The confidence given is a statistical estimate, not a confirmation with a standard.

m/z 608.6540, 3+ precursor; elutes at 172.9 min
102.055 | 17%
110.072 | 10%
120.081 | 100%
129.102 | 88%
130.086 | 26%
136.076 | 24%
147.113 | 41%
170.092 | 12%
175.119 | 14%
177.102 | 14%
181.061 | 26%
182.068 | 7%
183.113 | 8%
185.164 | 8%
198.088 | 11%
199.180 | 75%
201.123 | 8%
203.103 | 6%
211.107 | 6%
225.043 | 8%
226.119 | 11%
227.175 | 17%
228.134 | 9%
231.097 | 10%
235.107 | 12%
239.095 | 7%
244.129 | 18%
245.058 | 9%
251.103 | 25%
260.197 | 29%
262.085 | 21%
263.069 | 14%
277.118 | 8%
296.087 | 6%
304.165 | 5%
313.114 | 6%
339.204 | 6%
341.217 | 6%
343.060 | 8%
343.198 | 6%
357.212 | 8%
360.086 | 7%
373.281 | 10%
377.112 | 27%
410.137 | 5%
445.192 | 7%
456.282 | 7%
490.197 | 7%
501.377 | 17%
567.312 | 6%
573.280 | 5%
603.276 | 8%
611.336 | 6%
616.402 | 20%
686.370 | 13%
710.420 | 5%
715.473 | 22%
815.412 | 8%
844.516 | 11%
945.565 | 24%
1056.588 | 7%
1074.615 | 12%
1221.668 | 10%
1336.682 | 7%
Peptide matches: {"ILNM[Oxidation]DFETEVDKILK": "99%"}
Modifications: oxidation on M4; Molecular formula: C81H134N18O27S; Calculated monoisotopic mass: 1822.9387 Da; Error: +0.8 ppm; Share of listed intensity explained: 71%; Bond coverage: 13 of 14; Protein: Probable ATP-dependent RNA helicase DDX47 (DDX47, Q9H0S4); Species: Homo sapiens; Neutral mass: 1822.940 Da
Identified fragments: 102.055 immonium E, 120.081 immonium F, 129.102 y1-H2O, 130.086 y1-NH3, 147.113 y1, 199.180 a2, 203.103 internal-ET-CO, 227.175 b2, 228.134 internal-LN, 231.097 internal-ET, 244.129 internal-DK, 260.197 y2, 262.085 internal-NM[Oxidation], 263.069 internal-M[Oxidation]D, 277.118 internal-FE, 341.217 b3, 343.198 internal-VDK, 357.212 internal-DKI, 373.281 y3, 377.112 internal-NM[Oxidation]D, 410.137 internal-M[Oxidation]DF, 445.192 internal-TEVD, 456.282 internal-VDKI, 490.197 internal-LNM[Oxidation]D, 501.377 y4, 603.276 b5, 611.336 y10++, 616.402 y5, 715.473 y6, 844.516 y7, 945.565 y8, 1056.588 y9-H2O, 1074.615 y9, 1221.668 y10, 1336.682 y11

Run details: Sample: Homo sapiens. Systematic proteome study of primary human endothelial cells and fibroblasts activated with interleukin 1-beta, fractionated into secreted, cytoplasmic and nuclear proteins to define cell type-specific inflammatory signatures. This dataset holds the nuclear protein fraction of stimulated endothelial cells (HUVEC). Conditions of this sample: strain: HUVEC (primary human umbilical vein endothelial cells); material: endothelial cells; treatment: interleukin 1-beta; extract: nuclear protein fraction; method: label-free DDA, Q Exactive. Protein cleavage by trypsin. Dissociation method: HCD.